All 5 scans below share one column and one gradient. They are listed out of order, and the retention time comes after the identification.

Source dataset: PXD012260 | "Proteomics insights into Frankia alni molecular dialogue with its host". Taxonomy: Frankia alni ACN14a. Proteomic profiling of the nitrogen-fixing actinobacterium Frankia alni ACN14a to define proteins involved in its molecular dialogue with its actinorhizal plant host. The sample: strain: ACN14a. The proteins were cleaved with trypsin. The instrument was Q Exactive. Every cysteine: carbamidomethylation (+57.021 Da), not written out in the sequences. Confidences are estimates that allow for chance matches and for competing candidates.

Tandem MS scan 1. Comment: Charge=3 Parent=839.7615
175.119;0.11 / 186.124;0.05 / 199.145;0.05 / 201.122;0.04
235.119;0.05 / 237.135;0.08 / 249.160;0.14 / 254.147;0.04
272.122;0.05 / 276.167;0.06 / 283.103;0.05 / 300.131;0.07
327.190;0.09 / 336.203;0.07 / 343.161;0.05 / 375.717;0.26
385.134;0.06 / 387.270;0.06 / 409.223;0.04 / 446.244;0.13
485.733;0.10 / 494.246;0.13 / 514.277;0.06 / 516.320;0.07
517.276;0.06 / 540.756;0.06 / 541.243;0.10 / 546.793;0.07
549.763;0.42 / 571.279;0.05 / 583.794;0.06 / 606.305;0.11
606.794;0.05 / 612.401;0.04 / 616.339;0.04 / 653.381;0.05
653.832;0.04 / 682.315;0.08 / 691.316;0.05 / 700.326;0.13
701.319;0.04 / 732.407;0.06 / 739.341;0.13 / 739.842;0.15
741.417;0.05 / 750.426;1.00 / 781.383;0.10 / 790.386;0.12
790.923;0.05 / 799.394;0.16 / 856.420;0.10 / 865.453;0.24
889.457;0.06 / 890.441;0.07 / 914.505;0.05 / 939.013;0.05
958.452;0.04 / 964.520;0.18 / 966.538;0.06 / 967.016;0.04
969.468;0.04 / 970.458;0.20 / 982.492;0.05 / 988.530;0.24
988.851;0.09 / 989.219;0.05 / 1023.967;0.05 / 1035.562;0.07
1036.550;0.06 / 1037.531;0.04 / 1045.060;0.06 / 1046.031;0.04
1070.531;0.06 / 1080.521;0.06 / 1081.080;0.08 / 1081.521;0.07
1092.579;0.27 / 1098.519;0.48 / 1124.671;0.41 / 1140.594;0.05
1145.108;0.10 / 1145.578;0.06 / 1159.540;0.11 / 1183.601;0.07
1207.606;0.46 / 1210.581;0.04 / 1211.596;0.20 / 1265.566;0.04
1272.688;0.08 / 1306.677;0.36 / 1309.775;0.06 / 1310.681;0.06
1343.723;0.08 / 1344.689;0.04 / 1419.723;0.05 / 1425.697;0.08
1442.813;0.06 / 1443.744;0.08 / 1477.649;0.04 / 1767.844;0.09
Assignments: y1+ = 175.119 | PH internal = 235.119 | VDG internal = 272.122 | GNQ internal = 300.131 | y5++ = 327.190 | VDGA internal = 343.161 | y6++ = 375.717 | y3+ = 387.270 | b9++ = 485.733 | b10-H2O++ = 540.756 | y10++ = 546.793 | b10++ = 549.763 | b5+ = 571.279 | b11++ = 606.305 | b6-H2O+ = 682.315 | b6+ = 700.326 | y6+ = 750.426 | b7-H2O+ = 781.383 | b7+ = 799.394 | b8+ = 856.420 | y7+ = 865.453 | y8+ = 964.520 | b9+ = 970.458 | y9+ = 1035.562 | y10+ = 1092.579 | b10+ = 1098.519 | a11+ = 1183.601 | y11+ = 1207.606 | b11+ = 1211.596 | y12+ = 1306.677 | b12+ = 1310.681 | b13+ = 1425.697 | b17+ = 1767.844
Peptide candidates: {"EGDRIEVGNQIVDGAVDPHEVLR": "firm, 99%"}
Retention time: 46.3 min

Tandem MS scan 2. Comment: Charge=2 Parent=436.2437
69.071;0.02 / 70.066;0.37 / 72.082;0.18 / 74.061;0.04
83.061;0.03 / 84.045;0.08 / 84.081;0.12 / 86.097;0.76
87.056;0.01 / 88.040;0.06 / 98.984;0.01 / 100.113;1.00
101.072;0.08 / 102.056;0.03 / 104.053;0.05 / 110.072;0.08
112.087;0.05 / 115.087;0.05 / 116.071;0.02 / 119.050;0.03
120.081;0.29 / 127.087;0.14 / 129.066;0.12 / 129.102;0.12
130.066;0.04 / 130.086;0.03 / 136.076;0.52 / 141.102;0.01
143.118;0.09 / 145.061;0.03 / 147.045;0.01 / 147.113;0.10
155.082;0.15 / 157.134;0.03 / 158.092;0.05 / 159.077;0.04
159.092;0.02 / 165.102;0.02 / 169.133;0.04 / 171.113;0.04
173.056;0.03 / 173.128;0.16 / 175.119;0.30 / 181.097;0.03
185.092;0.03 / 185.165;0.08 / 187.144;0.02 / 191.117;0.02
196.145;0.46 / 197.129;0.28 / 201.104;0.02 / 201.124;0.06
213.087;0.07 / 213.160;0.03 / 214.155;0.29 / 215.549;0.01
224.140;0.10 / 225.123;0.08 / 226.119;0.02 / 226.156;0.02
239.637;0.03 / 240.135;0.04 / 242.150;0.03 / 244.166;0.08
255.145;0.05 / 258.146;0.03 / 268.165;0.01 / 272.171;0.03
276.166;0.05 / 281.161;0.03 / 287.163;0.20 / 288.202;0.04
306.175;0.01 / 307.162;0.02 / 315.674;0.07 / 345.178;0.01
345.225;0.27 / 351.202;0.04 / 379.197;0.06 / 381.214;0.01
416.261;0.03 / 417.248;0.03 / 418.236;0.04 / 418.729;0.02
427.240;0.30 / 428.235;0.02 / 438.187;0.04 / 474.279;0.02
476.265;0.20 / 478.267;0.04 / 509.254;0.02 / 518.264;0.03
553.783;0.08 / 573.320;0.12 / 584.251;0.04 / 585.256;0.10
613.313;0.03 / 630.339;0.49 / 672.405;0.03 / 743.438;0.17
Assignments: immonium P = 70.066 | immonium Q-NH3 = 84.045 | immonium L/I = 86.097 | a1+ = 101.072 | immonium M = 104.053 | immonium R-NH3 = 112.087 | GP-CO internal = 127.087 | IG-CO internal = 143.118 | GP internal = 155.082 | y1-NH3+ = 158.092 | IG internal = 171.113 | y1+ = 175.119 | a2+ = 214.155 | b2-H2O+ = 224.140 | b2-NH3+ = 225.123 | b2+ = 242.150 | IGP internal = 268.165 | b3-H2O+ = 281.161 | y5++ = 287.163 | y2+ = 288.202 | y6-NH3++ = 307.162 | y6++ = 315.674 | y3+ = 345.225 | b4-NH3+ = 379.197 | prec-H2O++ = 427.240 | y4+ = 476.265 | b5-H2O+ = 509.254 | y5+ = 573.320 | y6-NH3+ = 613.313 | y6+ = 630.339
Peptide candidates: {"QIGPMGLR": "firm, 99%"}
Retention time: 34.5 min

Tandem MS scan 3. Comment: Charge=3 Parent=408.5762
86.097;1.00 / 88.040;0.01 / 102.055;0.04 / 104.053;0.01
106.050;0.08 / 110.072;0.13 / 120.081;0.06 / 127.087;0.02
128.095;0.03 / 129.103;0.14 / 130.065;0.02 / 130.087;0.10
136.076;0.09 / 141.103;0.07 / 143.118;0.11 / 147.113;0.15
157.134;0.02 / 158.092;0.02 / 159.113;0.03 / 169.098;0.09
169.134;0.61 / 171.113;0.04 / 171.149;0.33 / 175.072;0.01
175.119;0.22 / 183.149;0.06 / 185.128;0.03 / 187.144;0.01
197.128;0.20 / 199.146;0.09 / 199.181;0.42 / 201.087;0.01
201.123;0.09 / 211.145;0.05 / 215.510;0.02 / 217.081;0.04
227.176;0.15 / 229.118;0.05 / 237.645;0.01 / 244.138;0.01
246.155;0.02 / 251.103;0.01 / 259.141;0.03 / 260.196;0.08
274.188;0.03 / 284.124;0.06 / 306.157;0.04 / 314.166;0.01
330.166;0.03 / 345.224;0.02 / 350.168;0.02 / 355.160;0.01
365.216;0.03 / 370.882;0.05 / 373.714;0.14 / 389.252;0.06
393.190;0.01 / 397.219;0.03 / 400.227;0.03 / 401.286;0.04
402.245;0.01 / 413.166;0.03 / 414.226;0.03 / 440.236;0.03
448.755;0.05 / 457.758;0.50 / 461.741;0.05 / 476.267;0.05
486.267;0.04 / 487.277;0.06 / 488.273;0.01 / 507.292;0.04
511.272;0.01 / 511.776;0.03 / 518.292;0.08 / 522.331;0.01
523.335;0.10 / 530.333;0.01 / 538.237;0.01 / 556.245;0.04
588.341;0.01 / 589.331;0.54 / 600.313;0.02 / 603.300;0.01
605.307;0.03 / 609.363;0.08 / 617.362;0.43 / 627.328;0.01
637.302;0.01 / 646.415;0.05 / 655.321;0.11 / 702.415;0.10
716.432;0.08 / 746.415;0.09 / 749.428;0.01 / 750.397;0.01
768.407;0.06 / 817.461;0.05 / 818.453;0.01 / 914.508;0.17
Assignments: immonium L/I = 86.097 | immonium H = 110.072 | y1-H2O+ = 129.103 | y1-NH3+ = 130.087 | immonium Y = 136.076 | y1+ = 147.113 | a2+ = 183.149 | b2+ = 211.145 | y2+ = 260.196 | PAH internal = 306.157 | PVPA internal = 365.216 | y10+++ = 370.882 | y6++ = 373.714 | b4-H2O+ = 389.252 | PAHS internal = 393.190 | y7-H2O++ = 400.227 | y8-H2O++ = 448.755 | y8++ = 457.758 | y9++ = 507.292 | y4+ = 522.331 | y5+ = 609.363 | PAHSYV internal = 655.321 | y6+ = 746.415 | y7+ = 817.461 | y8+ = 914.508
Peptide candidates: {"LPVPAHSYVLK": "firm, 99%"}
Retention time: 33.0 min

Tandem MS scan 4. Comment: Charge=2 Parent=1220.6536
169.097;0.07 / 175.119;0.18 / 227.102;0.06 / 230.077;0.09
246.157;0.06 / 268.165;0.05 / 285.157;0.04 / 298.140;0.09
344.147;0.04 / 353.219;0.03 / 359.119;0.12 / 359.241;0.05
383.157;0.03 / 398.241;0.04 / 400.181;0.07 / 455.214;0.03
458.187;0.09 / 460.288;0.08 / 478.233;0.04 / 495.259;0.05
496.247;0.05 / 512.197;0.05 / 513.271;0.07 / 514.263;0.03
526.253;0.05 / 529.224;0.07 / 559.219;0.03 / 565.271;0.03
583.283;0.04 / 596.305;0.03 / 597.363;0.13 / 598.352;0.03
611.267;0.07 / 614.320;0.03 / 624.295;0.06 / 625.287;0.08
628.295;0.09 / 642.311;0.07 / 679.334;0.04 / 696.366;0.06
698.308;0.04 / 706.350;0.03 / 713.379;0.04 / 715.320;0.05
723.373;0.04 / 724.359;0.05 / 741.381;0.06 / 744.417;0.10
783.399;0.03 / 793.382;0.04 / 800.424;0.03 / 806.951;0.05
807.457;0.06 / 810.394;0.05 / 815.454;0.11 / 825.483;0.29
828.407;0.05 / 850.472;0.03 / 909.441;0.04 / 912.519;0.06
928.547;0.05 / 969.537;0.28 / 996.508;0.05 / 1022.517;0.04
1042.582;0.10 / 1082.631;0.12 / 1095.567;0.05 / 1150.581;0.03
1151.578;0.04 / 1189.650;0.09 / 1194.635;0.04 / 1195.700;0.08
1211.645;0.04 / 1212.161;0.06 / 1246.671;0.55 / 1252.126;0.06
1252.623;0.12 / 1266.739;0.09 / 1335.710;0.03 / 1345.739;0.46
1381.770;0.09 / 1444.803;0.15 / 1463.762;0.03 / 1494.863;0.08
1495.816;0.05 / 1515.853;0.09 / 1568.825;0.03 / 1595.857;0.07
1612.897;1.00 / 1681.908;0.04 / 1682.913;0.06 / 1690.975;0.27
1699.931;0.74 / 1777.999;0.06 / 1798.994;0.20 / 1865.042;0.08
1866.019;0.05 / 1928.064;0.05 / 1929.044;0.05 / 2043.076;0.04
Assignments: PA internal = 169.097 | y1+ = 175.119 | ND internal = 230.077 | y2+ = 246.157 | PAV internal = 268.165 | GIN internal = 285.157 | DEV internal = 344.147 | NDE internal = 359.119 | y3+ = 359.241 | b4+ = 398.241 | GIND internal = 400.181 | NDEV internal = 458.187 | y4+ = 460.288 | b5-H2O+ = 495.259 | b5-NH3+ = 496.247 | b5+ = 513.271 | a6+ = 614.320 | b6-H2O+ = 624.295 | b6-NH3+ = 625.287 | b6+ = 642.311 | b7-H2O+ = 723.373 | b7-NH3+ = 724.359 | b7+ = 741.381 | y6+ = 744.417 | y15++ = 806.951 | y15++ isotope = 807.457 | b8-H2O+ = 810.394 | y7+ = 815.454 | b8+ = 828.407 | y16++ = 850.472 | y8+ = 928.547 | b10+ = 996.508 | y9+ = 1042.582 | b11+ = 1095.567 | y10+ = 1189.650 | b12+ = 1194.635 | prec-H2O++ = 1211.645 | y11+ = 1246.671 | y12+ = 1345.739 | y13+ = 1444.803 | y14+ = 1515.853 | y15-NH3+ = 1595.857 | y15+ = 1612.897 | y16-H2O+ = 1681.908 | y16-NH3+ = 1682.913 | y16+ = 1699.931 | y17+ = 1798.994 | y18+ = 1928.064 | y19+ = 2043.076
Peptide candidates: {"LGINDEVSPAVVGFNLAFHTLAR": "firm, 99%"}
Retention time: 59.8 min

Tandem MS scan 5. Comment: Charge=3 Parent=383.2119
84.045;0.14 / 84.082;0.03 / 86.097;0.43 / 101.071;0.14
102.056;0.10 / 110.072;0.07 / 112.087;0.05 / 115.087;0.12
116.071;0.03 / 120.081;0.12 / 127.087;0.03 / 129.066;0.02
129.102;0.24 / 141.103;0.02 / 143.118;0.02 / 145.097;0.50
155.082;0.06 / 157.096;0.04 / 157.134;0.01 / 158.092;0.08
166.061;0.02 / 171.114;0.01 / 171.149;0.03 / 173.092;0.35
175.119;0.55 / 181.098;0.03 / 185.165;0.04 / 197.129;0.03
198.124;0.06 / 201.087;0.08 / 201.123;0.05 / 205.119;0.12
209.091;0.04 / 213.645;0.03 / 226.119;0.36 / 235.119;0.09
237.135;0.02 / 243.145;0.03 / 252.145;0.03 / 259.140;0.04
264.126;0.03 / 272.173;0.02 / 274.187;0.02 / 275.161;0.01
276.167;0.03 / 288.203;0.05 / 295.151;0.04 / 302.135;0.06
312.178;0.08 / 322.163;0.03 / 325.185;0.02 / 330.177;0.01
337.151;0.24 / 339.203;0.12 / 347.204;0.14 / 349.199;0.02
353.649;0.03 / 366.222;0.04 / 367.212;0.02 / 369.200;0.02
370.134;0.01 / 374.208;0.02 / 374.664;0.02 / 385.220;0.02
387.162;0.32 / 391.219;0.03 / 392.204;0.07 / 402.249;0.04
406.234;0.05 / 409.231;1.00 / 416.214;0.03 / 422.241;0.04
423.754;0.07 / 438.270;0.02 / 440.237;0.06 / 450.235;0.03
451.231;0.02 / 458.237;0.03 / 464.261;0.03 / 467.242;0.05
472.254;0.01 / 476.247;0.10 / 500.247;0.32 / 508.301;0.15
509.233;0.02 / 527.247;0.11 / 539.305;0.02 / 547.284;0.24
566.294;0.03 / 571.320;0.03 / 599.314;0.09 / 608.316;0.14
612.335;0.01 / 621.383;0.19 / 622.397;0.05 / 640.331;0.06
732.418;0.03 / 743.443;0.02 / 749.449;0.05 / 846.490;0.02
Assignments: immonium E-H2O = 84.045 | immonium L/I = 86.097 | immonium Q = 101.071 | immonium E = 102.056 | immonium H = 110.072 | immonium R-NH3 = 112.087 | a2+ = 145.097 | b2-H2O+ = 155.082 | y1-NH3+ = 158.092 | b2+ = 173.092 | y1+ = 175.119 | VP internal = 197.129 | PQ-CO internal = 198.124 | AE internal = 201.087 | y3++ = 205.119 | PQ internal = 226.119 | PH internal = 235.119 | y2-NH3+ = 295.151 | b3+ = 302.135 | y2+ = 312.178 | PQL internal = 339.203 | y3-H2O+ = 391.219 | y3-NH3+ = 392.204 | y3+ = 409.231 | y7++ = 423.754 | PQLV internal = 438.270 | y4+ = 508.301 | b5-H2O+ = 509.233 | b5+ = 527.247 | a6+ = 612.335 | y5+ = 621.383 | b6+ = 640.331 | y6-NH3+ = 732.418 | y6+ = 749.449 | y7+ = 846.490
Peptide candidates: {"TAEPQLVPHR": "firm, 99%"}
Further peaks fit a co-eluting peptide: RDDLVAEATR [z=3] - y2+ = 276.167 | y3+ = 347.204 | b3+ = 387.162 | y4+ = 476.247 | b4+ = 500.247 | y5+ = 547.284 | b5+ = 599.314
Retention time: 22.7 min